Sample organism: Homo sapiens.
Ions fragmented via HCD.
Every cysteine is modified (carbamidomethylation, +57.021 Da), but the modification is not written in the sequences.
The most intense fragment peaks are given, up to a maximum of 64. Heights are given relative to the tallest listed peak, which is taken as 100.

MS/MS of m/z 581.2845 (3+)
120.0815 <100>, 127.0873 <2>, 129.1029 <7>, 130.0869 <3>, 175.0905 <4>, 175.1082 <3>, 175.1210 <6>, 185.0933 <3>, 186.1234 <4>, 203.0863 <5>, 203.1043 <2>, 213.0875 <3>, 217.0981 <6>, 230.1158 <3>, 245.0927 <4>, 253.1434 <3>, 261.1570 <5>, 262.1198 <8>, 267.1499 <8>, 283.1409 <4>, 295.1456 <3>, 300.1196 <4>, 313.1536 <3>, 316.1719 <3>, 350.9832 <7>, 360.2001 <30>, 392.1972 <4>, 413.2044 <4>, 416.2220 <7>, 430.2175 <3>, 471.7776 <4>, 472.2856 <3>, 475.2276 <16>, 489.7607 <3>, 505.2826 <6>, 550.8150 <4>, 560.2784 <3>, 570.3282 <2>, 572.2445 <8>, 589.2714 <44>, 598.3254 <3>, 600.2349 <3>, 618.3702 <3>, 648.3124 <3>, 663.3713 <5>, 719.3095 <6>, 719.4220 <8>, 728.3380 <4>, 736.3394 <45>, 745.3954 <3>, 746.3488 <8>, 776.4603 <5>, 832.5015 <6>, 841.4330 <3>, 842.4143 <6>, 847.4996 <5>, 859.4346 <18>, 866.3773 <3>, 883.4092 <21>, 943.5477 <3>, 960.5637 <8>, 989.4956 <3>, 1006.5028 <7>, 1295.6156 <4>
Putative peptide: FNGKPDSLFFNDGQR
How sure: secure, 99%
Runners-up: none
Modifications: none
Molecular formula: C78H112N22O24
Calculated mass: 1740.8220 Da
Explained intensity: 71%
Bond coverage: 9 of 14
Taxon: Homo sapiens
Measured neutral mass: 1740.832 Da
Order not fixed by the main ion series: F1-N2, G3-K4, P5-S7, G13-Q14
Peak labels: 120.0815 is imm F, 175.1210 is y1, 185.0933 is internal PD-CO, 186.1234 is internal GK, 213.0875 is internal PD, 245.0927 is b2-NH3, 262.1198 is b2, 267.1499 is internal FF-CO, 295.1456 is internal FF, 300.1196 is internal PDS, 360.2001 is y3, 413.2044 is internal PDSL, 430.2175 is b8++, 475.2276 is y4, 572.2445 is y5-NH3, 589.2714 is y5, 648.3124 is y11++, 719.3095 is y6-NH3, 728.3380 is b7-H2O, 736.3394 is y6, 746.3488 is b7, 842.4143 is b8-NH3, 859.4346 is b8, 866.3773 is y7-NH3, 883.4092 is y7, 1006.5028 is b9, 1295.6156 is y11
Apparently also in the isolation window: TTQLTIIMGGK, charge 2, m/z 581.83; its peaks: 203.1043 is b2, 261.1570 is y3, 392.1972 is y4, 505.2826 is y5, 618.3702 is y6, 832.5015 is y8, 960.5637 is y9